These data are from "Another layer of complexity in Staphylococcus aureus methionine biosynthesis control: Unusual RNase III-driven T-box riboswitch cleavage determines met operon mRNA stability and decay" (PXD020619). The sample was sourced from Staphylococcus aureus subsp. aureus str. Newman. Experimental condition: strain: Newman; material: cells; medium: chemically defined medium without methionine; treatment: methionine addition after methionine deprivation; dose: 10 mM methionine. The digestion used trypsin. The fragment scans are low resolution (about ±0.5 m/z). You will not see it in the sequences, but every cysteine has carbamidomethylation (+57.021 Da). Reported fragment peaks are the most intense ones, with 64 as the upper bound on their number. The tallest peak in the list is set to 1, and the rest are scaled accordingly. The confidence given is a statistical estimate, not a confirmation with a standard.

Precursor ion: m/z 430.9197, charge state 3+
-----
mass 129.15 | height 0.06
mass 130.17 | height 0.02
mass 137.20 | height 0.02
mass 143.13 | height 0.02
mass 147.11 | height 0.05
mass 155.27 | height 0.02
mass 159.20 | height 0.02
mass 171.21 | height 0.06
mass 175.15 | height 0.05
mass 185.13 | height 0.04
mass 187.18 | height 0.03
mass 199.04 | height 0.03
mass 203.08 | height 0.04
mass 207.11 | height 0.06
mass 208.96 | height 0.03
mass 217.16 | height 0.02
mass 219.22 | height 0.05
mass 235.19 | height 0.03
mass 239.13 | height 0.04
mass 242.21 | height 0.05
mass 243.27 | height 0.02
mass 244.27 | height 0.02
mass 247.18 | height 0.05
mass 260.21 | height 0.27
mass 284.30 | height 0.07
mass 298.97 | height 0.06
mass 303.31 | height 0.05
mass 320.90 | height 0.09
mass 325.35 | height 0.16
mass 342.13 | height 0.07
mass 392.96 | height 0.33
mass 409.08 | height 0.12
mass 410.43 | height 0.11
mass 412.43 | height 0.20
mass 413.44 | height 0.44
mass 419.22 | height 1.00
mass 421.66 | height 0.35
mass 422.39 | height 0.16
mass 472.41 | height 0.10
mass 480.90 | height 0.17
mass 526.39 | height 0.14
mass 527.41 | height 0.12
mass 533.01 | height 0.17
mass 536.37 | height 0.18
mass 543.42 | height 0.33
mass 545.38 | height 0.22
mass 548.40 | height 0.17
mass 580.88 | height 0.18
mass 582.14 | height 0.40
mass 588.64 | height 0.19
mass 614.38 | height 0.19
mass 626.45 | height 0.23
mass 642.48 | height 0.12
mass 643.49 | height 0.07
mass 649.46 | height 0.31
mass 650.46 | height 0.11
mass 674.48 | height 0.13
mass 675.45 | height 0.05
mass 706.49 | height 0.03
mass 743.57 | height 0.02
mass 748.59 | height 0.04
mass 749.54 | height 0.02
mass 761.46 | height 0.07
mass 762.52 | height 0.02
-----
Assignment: KGMLLVTTDGKK 0.99
Calculated monoisotopic mass: 1289.7377 Da; Mass error: -0.3 ppm; Bonds covered: 5 of 11; Protein: Uncharacterized protein (NWMN_0585, A0A0H3KET4); Location: 84-95; Observed mass: 1289.737 Da; Order taken from the database: G2-L5, T8-K11
Matched peaks:
-----
mass 129.15 | height 0.06 | label unknown
mass 130.17 | height 0.02 | label unknown
mass 137.20 | height 0.02 | label unknown
mass 143.13 | height 0.02 | label unknown
mass 147.11 | height 0.05 | label y1
mass 155.27 | height 0.02 | label unknown
mass 159.20 | height 0.02 | label unknown
mass 171.21 | height 0.06 | label unknown
mass 175.15 | height 0.05 | label unknown
mass 185.13 | height 0.04 | label unknown
mass 187.18 | height 0.03 | label unknown
mass 199.04 | height 0.03 | label unknown
mass 203.08 | height 0.04 | label unknown
mass 207.11 | height 0.06 | label unknown
mass 208.96 | height 0.03 | label unknown
mass 217.16 | height 0.02 | label unknown
mass 219.22 | height 0.05 | label unknown
mass 235.19 | height 0.03 | label unknown
mass 239.13 | height 0.04 | label unknown
mass 242.21 | height 0.05 | label unknown
mass 243.27 | height 0.02 | label unknown
mass 244.27 | height 0.02 | label unknown
mass 247.18 | height 0.05 | label unknown
mass 260.21 | height 0.27 | label unknown
mass 284.30 | height 0.07 | label unknown
mass 298.97 | height 0.06 | label unknown
mass 303.31 | height 0.05 | label unknown
mass 320.90 | height 0.09 | label unknown
mass 325.35 | height 0.16 | label y6²⁺
mass 342.13 | height 0.07 | label unknown
mass 392.96 | height 0.33 | label unknown
mass 409.08 | height 0.12 | label unknown
mass 410.43 | height 0.11 | label unknown
mass 412.43 | height 0.20 | label b4-H2O
mass 413.44 | height 0.44 | label unknown
mass 419.22 | height 1.00 | label unknown
mass 421.66 | height 0.35 | label unknown
mass 422.39 | height 0.16 | label unknown
mass 472.41 | height 0.10 | label unknown
mass 480.90 | height 0.17 | label unknown
mass 526.39 | height 0.14 | label b5-NH3
mass 527.41 | height 0.12 | label unknown
mass 533.01 | height 0.17 | label unknown
mass 536.37 | height 0.18 | label unknown
mass 543.42 | height 0.33 | label b5
mass 545.38 | height 0.22 | label unknown
mass 548.40 | height 0.17 | label y5
mass 580.88 | height 0.18 | label unknown
mass 582.14 | height 0.40 | label y11²⁺
mass 588.64 | height 0.19 | label unknown
mass 614.38 | height 0.19 | label unknown
mass 626.45 | height 0.23 | label unknown
mass 642.48 | height 0.12 | label b6
mass 643.49 | height 0.07 | label unknown
mass 649.46 | height 0.31 | label y6
mass 650.46 | height 0.11 | label y6 13C
mass 674.48 | height 0.13 | label unknown
mass 675.45 | height 0.05 | label unknown
mass 706.49 | height 0.03 | label unknown
mass 743.57 | height 0.02 | label b7
mass 748.59 | height 0.04 | label y7
mass 749.54 | height 0.02 | label y7 13C
mass 761.46 | height 0.07 | label unknown
mass 762.52 | height 0.02 | label unknown
-----